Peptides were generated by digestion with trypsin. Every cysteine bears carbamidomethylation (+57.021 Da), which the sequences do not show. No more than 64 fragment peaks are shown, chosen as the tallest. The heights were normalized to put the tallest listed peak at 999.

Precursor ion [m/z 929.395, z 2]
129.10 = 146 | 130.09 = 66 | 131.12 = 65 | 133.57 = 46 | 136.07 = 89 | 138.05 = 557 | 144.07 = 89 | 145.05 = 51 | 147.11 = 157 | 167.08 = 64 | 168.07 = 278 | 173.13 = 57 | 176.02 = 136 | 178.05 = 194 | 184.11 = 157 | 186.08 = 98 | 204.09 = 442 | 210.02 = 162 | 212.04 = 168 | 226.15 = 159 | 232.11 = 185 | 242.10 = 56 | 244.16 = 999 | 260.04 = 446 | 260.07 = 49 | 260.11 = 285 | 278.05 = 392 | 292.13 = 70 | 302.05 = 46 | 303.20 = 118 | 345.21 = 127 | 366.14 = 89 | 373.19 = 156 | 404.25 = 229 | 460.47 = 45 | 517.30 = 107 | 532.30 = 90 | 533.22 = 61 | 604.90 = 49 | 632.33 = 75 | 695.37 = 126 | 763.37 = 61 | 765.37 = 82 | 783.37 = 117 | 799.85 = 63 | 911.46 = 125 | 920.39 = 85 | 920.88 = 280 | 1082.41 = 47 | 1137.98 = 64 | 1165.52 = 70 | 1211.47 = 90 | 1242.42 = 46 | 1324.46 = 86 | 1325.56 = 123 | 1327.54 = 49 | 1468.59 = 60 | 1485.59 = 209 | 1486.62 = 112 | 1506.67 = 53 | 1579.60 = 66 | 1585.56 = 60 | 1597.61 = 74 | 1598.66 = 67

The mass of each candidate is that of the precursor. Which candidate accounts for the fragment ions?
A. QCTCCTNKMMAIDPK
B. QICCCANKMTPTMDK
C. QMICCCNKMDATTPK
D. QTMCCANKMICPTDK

Result: C, QMICCCNKMDATTPK. How many b and y ions does each candidate match? 2 for A, 1 for B, 14 for C and 1 for D.

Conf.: 0.99
Fragment annotation: y1 at 147.11 | y2 at 244.16 | y3 at 345.21 | y5 at 517.30 | y6 at 632.33 | y7 at 763.37 | y10 at 1165.52 | y11 at 1325.56 | y12 at 1485.59 | y13 at 1598.66 | y13++ at 799.85 | b2 at 260.11 | b3 at 373.19 | b4 at 533.22 | y1-H2O at 129.10 | y1-NH3 at 130.09 | y2-H2O at 226.15 | y12-NH3 at 1468.59 | b2-H2O at 242.10 | b10-NH3 at 1324.46 | b13-NH3 at 1597.61 | a2 at 232.11 | prec-H2O++ at 920.39 | prec-NH3++ at 920.88